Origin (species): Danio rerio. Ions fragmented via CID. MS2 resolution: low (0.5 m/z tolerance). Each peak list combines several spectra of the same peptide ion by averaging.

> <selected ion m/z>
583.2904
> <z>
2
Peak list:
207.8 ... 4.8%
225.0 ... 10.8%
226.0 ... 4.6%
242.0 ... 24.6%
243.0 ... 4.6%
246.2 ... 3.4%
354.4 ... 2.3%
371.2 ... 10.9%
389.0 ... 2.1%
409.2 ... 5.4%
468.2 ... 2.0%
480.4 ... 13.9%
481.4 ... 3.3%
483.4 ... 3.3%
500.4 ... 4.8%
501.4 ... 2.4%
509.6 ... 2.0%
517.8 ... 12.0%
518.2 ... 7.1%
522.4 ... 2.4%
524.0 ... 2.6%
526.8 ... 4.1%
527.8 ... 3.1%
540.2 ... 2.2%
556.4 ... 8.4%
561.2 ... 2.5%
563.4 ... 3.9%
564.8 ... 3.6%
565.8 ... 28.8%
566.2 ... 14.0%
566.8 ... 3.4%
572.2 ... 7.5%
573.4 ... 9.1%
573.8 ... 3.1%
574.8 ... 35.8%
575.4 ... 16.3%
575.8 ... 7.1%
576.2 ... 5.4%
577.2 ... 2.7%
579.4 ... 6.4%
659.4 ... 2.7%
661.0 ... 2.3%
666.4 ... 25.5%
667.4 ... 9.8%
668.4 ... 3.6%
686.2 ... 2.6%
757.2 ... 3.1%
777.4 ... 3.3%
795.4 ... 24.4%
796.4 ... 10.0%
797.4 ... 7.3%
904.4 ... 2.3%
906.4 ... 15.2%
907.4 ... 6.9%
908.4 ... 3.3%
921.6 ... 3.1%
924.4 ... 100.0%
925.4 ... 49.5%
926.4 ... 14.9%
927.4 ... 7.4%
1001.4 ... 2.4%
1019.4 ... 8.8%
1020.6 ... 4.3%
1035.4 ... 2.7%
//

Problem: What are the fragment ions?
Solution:
mz,ion
924.4,y8
925.4,y8 isotope
666.4,y6
795.4,y7
906.4,y8-H2O
480.4,y4
517.8,y9-H2O++
371.2,b3
225.0,b2-NH3
796.4,y7 isotope
667.4,y6 isotope
1019.4,b9
409.2,y3
1020.6,b9 isotope
526.8,y9++
246.2,y2
481.4,y4 isotope
777.4,y7-H2O
1035.4,y9-NH3
1001.4,b9-H2O
540.2,b5-NH3

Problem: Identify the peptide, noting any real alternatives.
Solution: LQEEGEAYVK
Estimated confidence: 99%

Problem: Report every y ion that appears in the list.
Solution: y2, y3, y4, y6, y7, y8 and y9.